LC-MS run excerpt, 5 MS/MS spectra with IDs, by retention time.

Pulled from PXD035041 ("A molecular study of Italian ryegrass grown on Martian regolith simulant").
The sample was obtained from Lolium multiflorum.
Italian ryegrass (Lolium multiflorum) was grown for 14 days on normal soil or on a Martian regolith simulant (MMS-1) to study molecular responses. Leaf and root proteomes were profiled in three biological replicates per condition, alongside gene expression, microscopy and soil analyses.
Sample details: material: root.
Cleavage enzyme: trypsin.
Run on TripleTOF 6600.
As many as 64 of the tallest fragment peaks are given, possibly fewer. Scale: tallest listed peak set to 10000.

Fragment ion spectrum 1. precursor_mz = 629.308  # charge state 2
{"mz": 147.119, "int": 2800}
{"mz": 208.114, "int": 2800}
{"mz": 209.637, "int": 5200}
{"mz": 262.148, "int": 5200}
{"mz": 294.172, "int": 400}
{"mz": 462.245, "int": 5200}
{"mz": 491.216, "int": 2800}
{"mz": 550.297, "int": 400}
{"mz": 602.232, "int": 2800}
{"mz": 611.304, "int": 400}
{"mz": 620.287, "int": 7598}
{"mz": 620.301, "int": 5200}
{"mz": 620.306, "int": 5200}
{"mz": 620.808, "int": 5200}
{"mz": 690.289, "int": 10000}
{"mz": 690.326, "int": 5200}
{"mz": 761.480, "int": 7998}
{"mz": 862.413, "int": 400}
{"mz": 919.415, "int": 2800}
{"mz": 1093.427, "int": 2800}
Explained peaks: y1+ 147.12, y2+ 262.15, y5+ 491.22, y7+ 690.29, y9+ 862.41, y10+ 919.42, y6-NH3+ 602.23, b2-H2O+ 208.11, b6-H2O+ 550.30, prec-H2O++ 620.30, prec-NH3++ 620.81
Proposed peptide: QPIGTAAQGGDDK (0.90)
Modified residues: none
Backbone bonds with an ion: 6 of 12
Observed mass: 1256.601 Da
Order taken from the database: Q1-I3, T5-A6, A7-Q8, G9-D11

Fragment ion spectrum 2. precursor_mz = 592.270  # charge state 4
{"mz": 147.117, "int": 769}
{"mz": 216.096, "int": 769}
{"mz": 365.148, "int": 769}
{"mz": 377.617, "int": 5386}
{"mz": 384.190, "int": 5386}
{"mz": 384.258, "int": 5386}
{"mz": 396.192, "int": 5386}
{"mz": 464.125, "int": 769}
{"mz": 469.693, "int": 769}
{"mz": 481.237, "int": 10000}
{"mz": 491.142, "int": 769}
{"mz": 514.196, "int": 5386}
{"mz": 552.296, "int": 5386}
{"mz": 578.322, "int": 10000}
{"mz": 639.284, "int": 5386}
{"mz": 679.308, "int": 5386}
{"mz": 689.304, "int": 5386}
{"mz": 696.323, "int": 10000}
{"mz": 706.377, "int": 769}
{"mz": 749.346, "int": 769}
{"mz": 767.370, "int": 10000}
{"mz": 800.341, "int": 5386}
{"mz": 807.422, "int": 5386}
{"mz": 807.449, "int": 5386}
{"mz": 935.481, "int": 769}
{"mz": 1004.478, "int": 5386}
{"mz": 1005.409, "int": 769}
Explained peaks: y1+ 147.12, y6+ 578.32, y7+ 706.38, y8+ 807.42, y9+ 935.48, y16++ 800.34, b4+ 384.19, b5+ 481.24, b6+ 552.30, b8+ 696.32, b9+ 767.37, y10-H2O+ 1004.48, b8-NH3+ 679.31, b9-H2O+ 749.35, internal NT 216.10
Proposed peptide: APNTPASGANGDGSM(+15.99)SQTQSGSTVK (0.90)
Modified residues: oxidation on M15
Backbone bonds with an ion: 10 of 24
Observed mass: 2365.051 Da
Order taken from the database: A1-T4, S7-G8, N10-S16, S20-V24

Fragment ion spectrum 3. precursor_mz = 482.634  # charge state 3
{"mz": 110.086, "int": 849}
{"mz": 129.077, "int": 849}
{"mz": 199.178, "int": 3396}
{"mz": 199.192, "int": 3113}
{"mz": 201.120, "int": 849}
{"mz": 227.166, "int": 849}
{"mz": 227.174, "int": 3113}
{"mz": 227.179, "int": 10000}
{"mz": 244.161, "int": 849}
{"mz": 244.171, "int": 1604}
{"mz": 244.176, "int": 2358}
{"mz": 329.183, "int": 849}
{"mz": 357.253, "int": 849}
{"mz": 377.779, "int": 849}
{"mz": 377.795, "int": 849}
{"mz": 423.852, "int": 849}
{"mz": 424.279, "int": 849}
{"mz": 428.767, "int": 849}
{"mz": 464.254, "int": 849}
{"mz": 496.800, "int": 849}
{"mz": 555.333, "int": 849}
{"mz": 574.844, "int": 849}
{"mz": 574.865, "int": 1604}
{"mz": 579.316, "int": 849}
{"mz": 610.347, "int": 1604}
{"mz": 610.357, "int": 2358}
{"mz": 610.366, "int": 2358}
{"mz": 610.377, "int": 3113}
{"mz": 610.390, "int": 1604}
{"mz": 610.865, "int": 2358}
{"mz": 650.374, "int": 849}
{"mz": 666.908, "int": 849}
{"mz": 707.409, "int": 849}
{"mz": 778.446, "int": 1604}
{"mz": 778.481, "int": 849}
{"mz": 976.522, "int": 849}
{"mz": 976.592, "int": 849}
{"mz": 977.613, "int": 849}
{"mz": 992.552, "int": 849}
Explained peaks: y2+ 244.16, y3+ 357.25, y7+ 707.41, y8+ 778.45, y10+ 992.55, y10++ 496.80, y12++ 574.84, y13++ 610.37, y14++ 666.91, b2+ 227.17, b6+ 555.33, b14++ 650.37, a2+ 199.18, internal AGVT 329.18, y13++ isotope 610.87
Proposed peptide: LLAGVTIAHGGVLPK (0.99)
Modified residues: none
Backbone bonds with an ion: 10 of 14
Observed mass: 1444.880 Da
Order taken from the database: G4-V5, H9-V12

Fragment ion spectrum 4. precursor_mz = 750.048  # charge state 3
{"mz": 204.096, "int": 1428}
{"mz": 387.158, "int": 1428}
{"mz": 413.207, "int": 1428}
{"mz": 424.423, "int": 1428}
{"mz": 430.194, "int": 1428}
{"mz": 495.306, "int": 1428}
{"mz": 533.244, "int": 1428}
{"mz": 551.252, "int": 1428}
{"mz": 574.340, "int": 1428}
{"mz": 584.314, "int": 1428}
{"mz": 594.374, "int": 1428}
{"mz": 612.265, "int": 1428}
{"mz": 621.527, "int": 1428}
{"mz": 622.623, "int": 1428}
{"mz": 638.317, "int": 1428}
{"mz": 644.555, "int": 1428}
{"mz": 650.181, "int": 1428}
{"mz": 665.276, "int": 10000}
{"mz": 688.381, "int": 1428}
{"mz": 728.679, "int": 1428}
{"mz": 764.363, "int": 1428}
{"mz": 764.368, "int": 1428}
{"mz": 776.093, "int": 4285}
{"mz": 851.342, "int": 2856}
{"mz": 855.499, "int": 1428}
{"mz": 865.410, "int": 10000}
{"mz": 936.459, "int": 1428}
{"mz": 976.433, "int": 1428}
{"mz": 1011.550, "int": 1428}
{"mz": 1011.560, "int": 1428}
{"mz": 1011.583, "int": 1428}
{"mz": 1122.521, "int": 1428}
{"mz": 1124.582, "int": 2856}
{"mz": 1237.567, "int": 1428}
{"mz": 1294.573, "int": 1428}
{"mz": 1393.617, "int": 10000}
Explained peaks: y5+ 574.34, y8+ 855.50, y10+ 1011.58, b6+ 551.25, b7+ 665.28, b8+ 764.37, b9+ 865.41, b10+ 936.46, b12+ 1122.52, b13+ 1237.57, b14+ 1294.57, b15+ 1393.62, y21-H2O++ 1011.55, b6-H2O+ 533.24, b11-NH3+ 976.43
Proposed peptide: HAGDLGNVTAGEDGVAPINVVDK (0.90)
Modified residues: none
Backbone bonds with an ion: 10 of 22
Observed mass: 2247.122 Da
Order taken from the database: H1-G6, G11-E12, A16-I18, N19-K23

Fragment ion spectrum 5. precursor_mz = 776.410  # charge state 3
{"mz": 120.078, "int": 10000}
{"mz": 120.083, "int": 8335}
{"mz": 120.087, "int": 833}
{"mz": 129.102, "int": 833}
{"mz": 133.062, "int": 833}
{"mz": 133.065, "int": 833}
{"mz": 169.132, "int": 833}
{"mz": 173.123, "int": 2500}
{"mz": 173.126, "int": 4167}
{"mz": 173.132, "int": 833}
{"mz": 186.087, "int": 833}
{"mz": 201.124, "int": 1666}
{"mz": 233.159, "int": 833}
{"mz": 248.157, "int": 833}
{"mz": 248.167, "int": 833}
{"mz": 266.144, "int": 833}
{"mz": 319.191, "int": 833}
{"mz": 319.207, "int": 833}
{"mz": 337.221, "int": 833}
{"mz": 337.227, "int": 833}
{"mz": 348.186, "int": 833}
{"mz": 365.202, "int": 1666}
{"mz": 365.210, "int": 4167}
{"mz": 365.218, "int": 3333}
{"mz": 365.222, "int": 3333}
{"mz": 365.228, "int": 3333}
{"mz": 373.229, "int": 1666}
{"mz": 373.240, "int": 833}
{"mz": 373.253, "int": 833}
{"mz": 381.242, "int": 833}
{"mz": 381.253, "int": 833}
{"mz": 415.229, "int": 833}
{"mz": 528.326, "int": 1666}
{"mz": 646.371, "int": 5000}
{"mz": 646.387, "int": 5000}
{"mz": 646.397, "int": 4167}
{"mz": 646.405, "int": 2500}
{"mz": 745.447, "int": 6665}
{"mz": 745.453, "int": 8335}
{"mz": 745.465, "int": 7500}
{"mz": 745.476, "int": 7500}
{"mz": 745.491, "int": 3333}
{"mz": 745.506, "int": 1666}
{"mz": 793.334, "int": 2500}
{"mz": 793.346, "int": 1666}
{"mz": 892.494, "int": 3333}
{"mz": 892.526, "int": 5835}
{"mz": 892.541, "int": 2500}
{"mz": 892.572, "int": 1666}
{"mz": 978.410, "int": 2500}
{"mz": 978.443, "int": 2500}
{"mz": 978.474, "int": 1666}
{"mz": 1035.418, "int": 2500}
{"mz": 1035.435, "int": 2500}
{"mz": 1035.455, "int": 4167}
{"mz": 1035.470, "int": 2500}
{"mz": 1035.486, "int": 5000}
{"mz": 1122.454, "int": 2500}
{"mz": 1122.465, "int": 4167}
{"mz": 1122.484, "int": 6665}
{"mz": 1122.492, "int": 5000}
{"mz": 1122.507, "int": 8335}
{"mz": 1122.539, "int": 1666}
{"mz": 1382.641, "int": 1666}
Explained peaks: y2+ 248.16, y3+ 319.19, y7+ 793.35, y9+ 978.44, y10+ 1035.46, y11+ 1122.49, y13+ 1382.64, b2+ 201.12, y1-H2O+ 129.10, a2+ 173.13, immonium F 120.08
Proposed peptide: TVPPAVPAIVFLSGGQSEEEATK (0.90)
Modified residues: none
Backbone bonds with an ion: 8 of 22
Observed mass: 2326.208 Da
Order taken from the database: T1-V2, P3-V10, F11-L12, G15-Q16, S17-E20, T22-K23